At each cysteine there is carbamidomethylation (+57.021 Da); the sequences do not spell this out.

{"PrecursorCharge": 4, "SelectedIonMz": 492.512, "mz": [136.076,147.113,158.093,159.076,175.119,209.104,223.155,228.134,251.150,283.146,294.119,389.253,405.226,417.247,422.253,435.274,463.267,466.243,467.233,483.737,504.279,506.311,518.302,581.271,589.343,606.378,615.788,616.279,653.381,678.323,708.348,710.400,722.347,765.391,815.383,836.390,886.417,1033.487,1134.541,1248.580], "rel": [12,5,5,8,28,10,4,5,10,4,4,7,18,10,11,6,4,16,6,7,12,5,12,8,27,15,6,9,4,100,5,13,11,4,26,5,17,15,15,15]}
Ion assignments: 175.119 -> y1 +R; 466.243 -> y4 +GYA; 581.271 -> y5 +D; 678.323 -> y6 +P; 815.383 -> y7 +H; 886.417 -> y8 +A; 1033.487 -> y9 +F; 1134.541 -> y10 +T; 1248.580 -> y11 +N; 422.253 -> b3 +[Carbamyl]-KLH; 606.378 -> b5 +IA; 158.093 -> y1-NH3; 615.788 -> y11-H2O++; 616.279 -> y11-NH3++; 708.348 -> y13-NH3++; 405.226 -> b3-NH3; 589.343 -> b5-NH3; 209.104 -> int(AH); 223.155 -> int(LH-CO); 228.134 -> int(IN); 251.150 -> int(LH); 435.274 -> int(LHIA); 136.076 -> imm Y
Peptide: [Carbamyl]-KLHIAINTFAHPDGYAR
Reliability: 0.45
Other contenders: K[Carbamyl]LHIAINTFAHPDGYAR, probability 0.40
Neutral mass: 1966.019 Da

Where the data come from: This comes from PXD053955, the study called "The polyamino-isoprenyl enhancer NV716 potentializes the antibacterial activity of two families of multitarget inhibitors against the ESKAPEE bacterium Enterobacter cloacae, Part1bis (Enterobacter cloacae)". Taxonomy: Enterobacter cloacae. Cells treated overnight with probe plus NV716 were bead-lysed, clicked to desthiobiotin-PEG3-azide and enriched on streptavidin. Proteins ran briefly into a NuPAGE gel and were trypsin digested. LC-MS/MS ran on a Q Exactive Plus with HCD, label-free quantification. Experimental condition: strain: ATCC 23355; material: cell lysate; extract: streptavidin enrichment of click-labelled proteins. Digest: trypsin. The spectra were recorded on Q Exactive Plus. These are deconvoluted peaks, so an ion of higher charge, the precursor included, can appear at its 1+ m/z.